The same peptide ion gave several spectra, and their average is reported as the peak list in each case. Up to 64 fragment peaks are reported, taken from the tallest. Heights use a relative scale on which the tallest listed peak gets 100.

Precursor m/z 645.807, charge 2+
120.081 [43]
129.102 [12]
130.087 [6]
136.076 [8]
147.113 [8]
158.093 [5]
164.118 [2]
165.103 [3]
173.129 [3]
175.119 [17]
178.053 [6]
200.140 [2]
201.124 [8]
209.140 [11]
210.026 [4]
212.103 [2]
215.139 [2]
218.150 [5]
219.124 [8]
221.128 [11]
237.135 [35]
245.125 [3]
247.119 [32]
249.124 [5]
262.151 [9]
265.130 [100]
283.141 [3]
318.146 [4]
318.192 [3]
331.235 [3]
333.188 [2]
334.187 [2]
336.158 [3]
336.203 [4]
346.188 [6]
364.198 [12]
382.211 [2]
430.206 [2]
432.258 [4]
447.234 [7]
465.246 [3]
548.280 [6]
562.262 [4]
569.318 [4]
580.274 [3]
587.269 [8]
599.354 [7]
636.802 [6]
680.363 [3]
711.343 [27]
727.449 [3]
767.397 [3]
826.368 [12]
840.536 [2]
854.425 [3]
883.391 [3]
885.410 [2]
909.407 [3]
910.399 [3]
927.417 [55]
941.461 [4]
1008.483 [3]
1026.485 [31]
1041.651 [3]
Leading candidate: [Formyl]-VHVTDYTNASR (very strong, 99%)
Calculated monoisotopic mass: 1289.6000 Da; Cleavages seen: 9 of 10; Protein match: Glycerol kinase (glpK, P0A6F3); Protein positions: 179-189
Interpreted peaks: 136.076 -> Y immonium, 158.093 -> y1-NH3, 173.129 -> int. VT-CO, 175.119 -> y1, 201.124 -> int. VT, 237.135 -> a2, 245.125 -> y2-NH3, 247.119 -> b2-H2O, 262.151 -> y2, 265.130 -> b2, 333.188 -> y3, 336.203 -> a3, 346.188 -> b3-H2O, 364.198 -> b3, 430.206 -> y4-NH3, 447.234 -> y4, 465.246 -> b4, 548.280 -> y5, 562.262 -> b5-H2O, 580.274 -> b5, 636.802 -> precursor-H2O++, 711.343 -> y6, 826.368 -> y7, 909.407 -> y8-H2O, 910.399 -> y8-NH3, 927.417 -> y8, 1008.483 -> y9-H2O, 1026.485 -> y9

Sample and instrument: The biological source of the sample is Escherichia coli. Spectra were acquired by HCD fragmentation.